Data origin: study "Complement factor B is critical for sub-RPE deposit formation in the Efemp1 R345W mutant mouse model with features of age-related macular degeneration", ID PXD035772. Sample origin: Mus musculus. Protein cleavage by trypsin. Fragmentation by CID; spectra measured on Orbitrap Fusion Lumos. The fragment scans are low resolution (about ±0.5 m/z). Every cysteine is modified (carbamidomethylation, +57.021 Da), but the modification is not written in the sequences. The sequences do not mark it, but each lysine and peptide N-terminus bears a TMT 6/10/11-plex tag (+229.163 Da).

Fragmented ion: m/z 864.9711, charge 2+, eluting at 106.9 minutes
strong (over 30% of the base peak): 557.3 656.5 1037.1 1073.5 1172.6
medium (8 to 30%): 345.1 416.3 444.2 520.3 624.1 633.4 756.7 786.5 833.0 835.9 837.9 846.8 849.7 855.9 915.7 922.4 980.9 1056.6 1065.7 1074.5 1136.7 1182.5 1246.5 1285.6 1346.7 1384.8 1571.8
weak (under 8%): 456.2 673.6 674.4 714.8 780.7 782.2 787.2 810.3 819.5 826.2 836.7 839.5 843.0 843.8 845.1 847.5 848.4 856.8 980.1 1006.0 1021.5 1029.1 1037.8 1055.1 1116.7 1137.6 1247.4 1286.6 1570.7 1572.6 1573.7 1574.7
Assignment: DVIVPENGETIGTR
Chance of being right: 90%
Modified residues: only the fixed ones
Matched intensity: 46%
Bond coverage: 6 of 13
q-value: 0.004
Protein's organism: Mus musculus
Neutral mass: 1727.928 Da
Fragment assignments:
- 847.5: y(8)
- 1073.5: y(10) +PE
- 1172.6: y(11) +V
- 1285.6: y(12) +I
- 1384.8: y(13) +V
- 345.1: b(1) +D
- 444.2: b(2) +V
- 557.3: b(3) +I
- 656.5: b(4) +V
- 1182.5: b(9)
- 416.3: a(2)
- 855.9: p-H2O++
- 1074.5: y(10) isotope
- 1286.6: y(12) isotope